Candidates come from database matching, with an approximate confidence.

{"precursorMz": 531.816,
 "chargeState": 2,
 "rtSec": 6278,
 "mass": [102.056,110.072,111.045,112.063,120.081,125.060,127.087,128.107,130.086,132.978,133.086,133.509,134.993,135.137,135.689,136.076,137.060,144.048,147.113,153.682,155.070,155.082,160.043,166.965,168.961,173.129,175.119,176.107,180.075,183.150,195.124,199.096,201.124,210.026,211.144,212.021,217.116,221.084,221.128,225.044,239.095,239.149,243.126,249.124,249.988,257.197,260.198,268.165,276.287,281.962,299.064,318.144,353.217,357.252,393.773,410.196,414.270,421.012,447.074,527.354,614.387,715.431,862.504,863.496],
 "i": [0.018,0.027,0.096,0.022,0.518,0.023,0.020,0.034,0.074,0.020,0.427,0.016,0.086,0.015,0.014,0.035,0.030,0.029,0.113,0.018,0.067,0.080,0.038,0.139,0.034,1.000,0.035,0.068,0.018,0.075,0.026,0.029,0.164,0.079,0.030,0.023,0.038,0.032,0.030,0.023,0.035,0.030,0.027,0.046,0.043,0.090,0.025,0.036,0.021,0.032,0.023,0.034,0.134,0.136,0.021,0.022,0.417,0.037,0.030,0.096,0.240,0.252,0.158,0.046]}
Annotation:
| m/z | ion |
|---|---|
| 147.113 | y1 |
| 260.198 | y2 |
| 357.252 | y3 |
| 414.270 | y4 |
| 527.354 | y5 |
| 614.387 | y6 |
| 715.431 | y7 |
| 862.504 | y8 |
| 201.124 | b2 |
| 130.086 | y1-NH3 |
| 173.129 | a2 |
| 127.087 | internal GP-CO |
| 155.082 | internal GP |
| 183.150 | internal PI-CO |
| 211.144 | internal PI |
| 221.128 | internal FT-CO |
| 249.124 | internal FT |
| 268.165 | internal IGP |
| 120.081 | imm(F) |
Sequence: SLFTSIGPIK (confidence 90%)
PTMs: none | Formula: C50H83N11O14 | Monoisotopic mass: 1061.6121 Da | Share of listed intensity explained: 62% | Cleavages seen: 8 of 9 | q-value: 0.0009 | Precursor neutral mass: 1061.617 Da

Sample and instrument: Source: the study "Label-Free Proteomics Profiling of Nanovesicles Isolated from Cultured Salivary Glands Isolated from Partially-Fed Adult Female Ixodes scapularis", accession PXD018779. This sample is of Ixodes scapularis origin. Sample conditions: material: salivary gland extracellular vesicles; time: partially fed adult female, 24 hours ex vivo culture; medium: L15C300 vesicle-free medium; extract: sucrose gradient vesicle fraction. The proteins had been digested by trypsin. Data were collected on Q Exactive HF.